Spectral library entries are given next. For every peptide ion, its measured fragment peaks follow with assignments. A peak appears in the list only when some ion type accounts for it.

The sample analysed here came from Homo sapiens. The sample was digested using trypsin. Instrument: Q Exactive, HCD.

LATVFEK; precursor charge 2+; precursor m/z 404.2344
120.081:39.2 <imm F>; 129.102:35.2 <y1-H2O>; 130.086:19.8 <y1-NH3>; 147.113:40.1 <y1>;
157.133:100.0 <a2>; 173.128:27.1 <int(TV-CO)>; 183.113:7.1 <int(TV-H2O)>; 185.128:47.7 <b2>;
201.123:27.1 <int(TV)>; 247.144:5.1 <int(VF)>; 249.123:8.1 <int(FE-CO)>; 254.150:17.8 <int(ATV-H2O)>;
258.145:26.2 <y2-H2O>; 272.161:5.4 <int(ATV)>; 276.155:29.9 <y2>; 277.118:18.0 <int(FE)>;
330.180:5.7 <int(TVF-H2O)>; 348.192:9.0 <int(TVF)>; 423.224:66.4 <y3>; 522.293:17.4 <y4>;
623.340:61.6 <y5>; 676.366:21.6 <y6-H2O>; 694.377:51.6 <y6>
Conf.: confident

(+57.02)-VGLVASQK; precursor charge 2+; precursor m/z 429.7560
101.071:3.8 <imm Q>; 129.102:100.0 <a1>; 130.086:3.5 <y1-NH3>; 143.118:2.3 <int(GL-CO)>;
147.113:5.5 <y1>; 171.113:2.5 <int(GL)>; 186.124:7.3 <a2>; 213.160:1.9 <int(LV)>;
214.119:21.2 <b2>; 216.098:2.5 <int(SQ)>; 257.160:3.5 <y2-H2O>; 258.144:4.6 <y2-NH3>;
270.181:3.2 <int(GLV)>; 275.171:3.7 <y2>; 327.203:4.4 <b3>; 362.203:9.2 <y3>;
415.229:2.3 <y4-H2O>; 433.241:12.6 <y4>; 532.309:11.8 <y5>; 645.392:7.5 <y6>;
702.414:19.9 <y7>
Conf.: fairly confident